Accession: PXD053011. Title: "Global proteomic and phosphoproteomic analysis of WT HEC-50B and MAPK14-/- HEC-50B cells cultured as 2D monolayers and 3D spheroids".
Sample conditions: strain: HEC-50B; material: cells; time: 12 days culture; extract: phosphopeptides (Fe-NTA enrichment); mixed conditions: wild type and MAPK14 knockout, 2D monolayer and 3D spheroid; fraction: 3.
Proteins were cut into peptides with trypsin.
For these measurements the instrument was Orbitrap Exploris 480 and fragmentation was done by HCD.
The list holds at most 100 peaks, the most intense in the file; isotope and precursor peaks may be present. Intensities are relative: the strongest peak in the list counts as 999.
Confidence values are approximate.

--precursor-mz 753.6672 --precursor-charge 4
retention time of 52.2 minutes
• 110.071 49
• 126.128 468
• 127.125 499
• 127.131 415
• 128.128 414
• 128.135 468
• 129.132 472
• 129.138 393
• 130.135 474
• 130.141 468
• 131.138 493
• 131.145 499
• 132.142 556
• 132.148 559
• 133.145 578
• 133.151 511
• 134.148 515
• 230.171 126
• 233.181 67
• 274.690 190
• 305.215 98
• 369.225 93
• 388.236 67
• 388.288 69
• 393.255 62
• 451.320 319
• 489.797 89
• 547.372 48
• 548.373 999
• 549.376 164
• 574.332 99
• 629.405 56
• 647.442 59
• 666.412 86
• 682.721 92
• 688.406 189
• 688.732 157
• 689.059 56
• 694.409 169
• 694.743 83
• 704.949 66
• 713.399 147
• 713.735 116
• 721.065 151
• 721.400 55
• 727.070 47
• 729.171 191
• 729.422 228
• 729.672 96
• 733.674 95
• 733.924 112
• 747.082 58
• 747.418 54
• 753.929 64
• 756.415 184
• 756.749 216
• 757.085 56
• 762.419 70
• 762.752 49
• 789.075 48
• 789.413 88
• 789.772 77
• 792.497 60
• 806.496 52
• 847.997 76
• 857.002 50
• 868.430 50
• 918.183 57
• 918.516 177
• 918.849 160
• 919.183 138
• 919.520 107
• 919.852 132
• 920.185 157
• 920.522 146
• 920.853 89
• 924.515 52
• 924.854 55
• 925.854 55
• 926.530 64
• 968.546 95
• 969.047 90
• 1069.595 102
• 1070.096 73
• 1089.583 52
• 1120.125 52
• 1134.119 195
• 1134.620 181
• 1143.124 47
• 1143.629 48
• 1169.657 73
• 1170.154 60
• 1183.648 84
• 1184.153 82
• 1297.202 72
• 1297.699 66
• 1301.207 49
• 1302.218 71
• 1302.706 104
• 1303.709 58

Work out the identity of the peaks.
451.320	y1 +K[TMTpro]
548.373	y2 +P
274.690	y2^2
647.442	y3 +V
968.546	y15^2
789.075	b16^3
924.515	y14-NH3^2
489.797	b4-H3PO4^2
806.496	b10-H3PO4^2
1069.595	b15-H3PO4^2
1134.119	b16-H3PO4^2
1183.648	b17-H3PO4^2
729.171	precursor-H3PO4^4
305.215	cleaved tag
126.128	tag reporter
127.125	tag reporter
127.131	tag reporter
128.128	tag reporter
128.135	tag reporter
129.132	tag reporter
129.138	tag reporter
130.135	tag reporter
130.141	tag reporter
131.138	tag reporter
131.145	tag reporter
132.142	tag reporter
132.148	tag reporter
133.145	tag reporter
133.151	tag reporter
134.148	tag reporter
549.376	y2 M+1
729.422	precursor-H3PO4^4 M+1
729.672	precursor-H3PO4^4 M+2
789.413	b16^3 M+1
969.047	y15^2 M+1
1070.096	b15-H3PO4^2 M+1
1134.620	b16-H3PO4^2 M+1
1184.153	b17-H3PO4^2 M+1

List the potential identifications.
- [TMTpro]-K[TMTpro]GS[Phospho]DALRPPVPQGEDEVPK[TMTpro], 0.99

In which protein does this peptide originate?
EH domain-binding protein 1-like protein 1 (EHBP1L1, Q8N3D4), residues 308 to 326.

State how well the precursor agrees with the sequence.
The m/z should be 753.6650 in theory, so the error is +2.9 ppm.

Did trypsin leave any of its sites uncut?
1; cleavage was missed after K1.

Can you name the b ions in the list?
b16.